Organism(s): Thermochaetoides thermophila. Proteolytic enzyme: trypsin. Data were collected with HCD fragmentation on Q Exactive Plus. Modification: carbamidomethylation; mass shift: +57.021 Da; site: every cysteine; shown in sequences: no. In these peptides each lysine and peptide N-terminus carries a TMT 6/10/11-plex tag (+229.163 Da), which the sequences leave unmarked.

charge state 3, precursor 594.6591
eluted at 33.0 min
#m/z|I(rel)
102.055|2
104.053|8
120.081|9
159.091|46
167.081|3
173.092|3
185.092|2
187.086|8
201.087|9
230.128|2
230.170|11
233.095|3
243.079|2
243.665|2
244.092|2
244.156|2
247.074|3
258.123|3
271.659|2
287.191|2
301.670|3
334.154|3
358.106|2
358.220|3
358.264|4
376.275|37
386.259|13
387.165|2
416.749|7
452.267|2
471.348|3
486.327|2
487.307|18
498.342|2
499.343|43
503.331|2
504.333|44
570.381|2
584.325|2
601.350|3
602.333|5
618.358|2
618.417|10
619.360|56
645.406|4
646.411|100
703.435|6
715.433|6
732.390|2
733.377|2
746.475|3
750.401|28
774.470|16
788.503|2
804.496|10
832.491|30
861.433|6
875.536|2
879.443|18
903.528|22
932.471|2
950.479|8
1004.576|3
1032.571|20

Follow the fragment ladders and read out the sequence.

Precursor at m/z 594.6591 and 3+, hence neutral mass 1780.955 Da.

y ions read from the C-terminal end; the starting point is water plus a proton (19.018):
y1 376.275: +357.257 = K(+229.16)
y2 504.333: +128.058 = Q
y3 619.360: +115.027 = D
y4 750.401: +131.041 = M
y5 879.443: +129.042 = E
y6 950.479: +71.036 = A
End of the y ladder to MH+: 831.48 = an unresolved gap

b series (read from the N-terminus; start 1.007, a proton):
b1 287.191: +286.184 = G with the terminal +229.16
b2 386.259: +99.068 = V
b3 499.343: +113.084 = L/I
b4 646.411: +147.068 = F
b5 832.491: +186.080 = W
b6 903.528: +71.037 = A
b7 1032.571: +129.043 = E

Calculated mass 1780.959 Da; matched peptide GVLFWAEMDQK. The ladders do not distinguish L from I.

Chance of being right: 0.99
Peaks accounted for: imm E (102.055); imm M (104.053); imm F (120.081); imm W (159.091); int. AE-CO (173.092); int. AE (201.087); int. WA-CO (230.128); intact tag (230.170); int. DQ (244.092); y2-NH3 2+ (244.156); int. MD (247.074); int. WA (258.123); b1 (287.191); y3-NH3 2+ (301.670); int. FW (334.154); a2 (358.264); y1 (376.275); b2 (386.259); int. WAE (387.165); a3 (471.348); y2-NH3 (487.307); b3 (499.343); y2 (504.333); y3-H2O (601.350); y3-NH3 (602.333); a4 (618.417); y3 (619.360); b4 (646.411); y4-H2O (732.390); y4-NH3 (733.377); y4 (750.401); a5 (804.496); b5 (832.491); y5-H2O (861.433); a6 (875.536); y5 (879.443); b6 (903.528); y6-H2O (932.471); y6 (950.479); a7 (1004.576); b7 (1032.571)